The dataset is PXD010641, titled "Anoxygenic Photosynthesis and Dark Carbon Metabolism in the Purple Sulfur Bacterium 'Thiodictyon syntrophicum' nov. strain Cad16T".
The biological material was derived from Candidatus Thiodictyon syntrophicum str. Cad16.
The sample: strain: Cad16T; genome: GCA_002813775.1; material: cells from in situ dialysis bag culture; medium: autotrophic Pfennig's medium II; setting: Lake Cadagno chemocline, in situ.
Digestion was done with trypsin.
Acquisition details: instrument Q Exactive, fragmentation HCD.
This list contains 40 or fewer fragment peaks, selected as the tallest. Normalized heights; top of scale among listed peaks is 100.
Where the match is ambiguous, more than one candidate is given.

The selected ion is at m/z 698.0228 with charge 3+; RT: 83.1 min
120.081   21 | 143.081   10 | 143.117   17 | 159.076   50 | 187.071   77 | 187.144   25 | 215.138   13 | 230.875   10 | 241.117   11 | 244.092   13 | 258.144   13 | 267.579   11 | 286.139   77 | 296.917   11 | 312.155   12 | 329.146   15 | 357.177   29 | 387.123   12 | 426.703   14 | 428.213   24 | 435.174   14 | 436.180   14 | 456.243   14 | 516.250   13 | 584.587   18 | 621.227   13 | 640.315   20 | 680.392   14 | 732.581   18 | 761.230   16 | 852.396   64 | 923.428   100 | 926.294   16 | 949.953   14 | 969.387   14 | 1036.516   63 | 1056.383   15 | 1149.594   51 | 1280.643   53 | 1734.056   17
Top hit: DAVAAADVVMILAPDEHQAR
Probability: 99%
Runners-up: nothing close
Modifications: none
Molecular formula: C89H146N26O30S
Mass error: +2.2 ppm
Order not shown by the fragments: D1-A2, A6-V9, P14-D15, E16-R20
Annotated peaks:
y8	923.428
b3	286.139
b2	187.071
y7	852.396
y9	1036.516
y11	1280.643
y10	1149.594
a2	159.076
b4	357.177
b5	428.213
y5	640.315
AAAD internal	329.146
y7^2+	426.703
a3	258.144
AA internal	143.081